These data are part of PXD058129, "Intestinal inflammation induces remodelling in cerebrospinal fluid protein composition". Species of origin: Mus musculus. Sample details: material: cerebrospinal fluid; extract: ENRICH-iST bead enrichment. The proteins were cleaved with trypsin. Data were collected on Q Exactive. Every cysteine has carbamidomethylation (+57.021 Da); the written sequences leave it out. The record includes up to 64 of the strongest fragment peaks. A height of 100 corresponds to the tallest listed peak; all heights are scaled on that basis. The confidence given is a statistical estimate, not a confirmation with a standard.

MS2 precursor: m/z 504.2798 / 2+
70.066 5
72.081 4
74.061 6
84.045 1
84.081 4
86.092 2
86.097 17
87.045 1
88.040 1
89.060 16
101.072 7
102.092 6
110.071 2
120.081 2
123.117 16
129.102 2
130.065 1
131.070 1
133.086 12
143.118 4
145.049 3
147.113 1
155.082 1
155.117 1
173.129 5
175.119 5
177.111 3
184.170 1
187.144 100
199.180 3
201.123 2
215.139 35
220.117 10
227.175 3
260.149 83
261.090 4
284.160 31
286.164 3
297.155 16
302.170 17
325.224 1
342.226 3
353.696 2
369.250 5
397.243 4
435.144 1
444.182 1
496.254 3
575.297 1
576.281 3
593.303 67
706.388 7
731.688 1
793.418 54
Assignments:
ion	m/z
y1	175.119
y4	496.254
y5	593.303
y5++	297.155
y6	706.388
y6++	353.696
y7	793.418
b2	215.139
b3	302.170
y5-H2O	575.297
y5-NH3	576.281
b3-H2O	284.160
b4-H2O	397.243
a1	74.061
a2	187.144
internal-PG	155.082
internal-LS-CO	173.129
internal-LS	201.123
immonium P	70.066
immonium L/I	86.097
Candidate: TLSLPGTYR
Match probability: 99%
PTMs: none; Chemical formula: C45H74N12O14; Calculated mass: 1006.5447 Da; Share of listed intensity explained: 64%; Bonds covered: 5 of 8; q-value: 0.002; Protein: Tumor necrosis factor receptor superfamily member 21 (Tnfrsf21, Q9EPU5); Order not fixed by the main ion series: T1-L2, G6-Y8